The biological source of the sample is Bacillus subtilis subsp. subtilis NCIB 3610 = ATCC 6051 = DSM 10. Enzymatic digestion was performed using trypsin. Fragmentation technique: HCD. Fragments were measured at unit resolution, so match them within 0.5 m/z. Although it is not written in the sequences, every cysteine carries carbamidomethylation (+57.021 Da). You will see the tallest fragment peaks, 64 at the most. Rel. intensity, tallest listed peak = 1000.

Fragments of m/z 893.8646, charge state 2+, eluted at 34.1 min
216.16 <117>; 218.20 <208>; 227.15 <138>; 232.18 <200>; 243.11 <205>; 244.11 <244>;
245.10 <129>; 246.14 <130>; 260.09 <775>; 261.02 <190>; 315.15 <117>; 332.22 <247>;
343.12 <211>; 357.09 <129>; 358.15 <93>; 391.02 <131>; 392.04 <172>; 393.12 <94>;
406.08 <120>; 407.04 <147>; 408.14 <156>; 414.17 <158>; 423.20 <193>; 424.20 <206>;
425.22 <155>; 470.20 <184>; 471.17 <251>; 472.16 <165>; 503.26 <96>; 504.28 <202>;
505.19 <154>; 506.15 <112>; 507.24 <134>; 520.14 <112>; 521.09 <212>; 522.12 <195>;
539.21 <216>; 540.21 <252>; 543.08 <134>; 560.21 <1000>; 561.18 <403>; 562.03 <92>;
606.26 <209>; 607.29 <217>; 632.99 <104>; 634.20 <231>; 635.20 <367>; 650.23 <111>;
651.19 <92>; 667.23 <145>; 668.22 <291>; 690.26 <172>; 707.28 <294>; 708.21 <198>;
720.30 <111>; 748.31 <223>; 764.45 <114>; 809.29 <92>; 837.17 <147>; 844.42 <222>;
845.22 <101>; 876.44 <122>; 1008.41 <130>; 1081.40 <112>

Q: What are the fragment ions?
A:
218.20 y2
332.22 y3
560.21 y5
707.28 y6
844.42 y7
504.28 y8(2+)
764.45 y12(2+)
260.09 b2
391.02 b3
505.19 b4
315.15 y3-NH3
232.18 a2
561.18 y5 isotope
845.22 y7 isotope

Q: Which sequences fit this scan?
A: VCMNCDYHFPMNAK (firm)

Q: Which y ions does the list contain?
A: y2, y3, y5, y6, y7, y8 and y12.

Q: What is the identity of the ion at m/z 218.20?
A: At m/z 218.20: y2, corresponding to the last 2 residues (AK), charge 1+.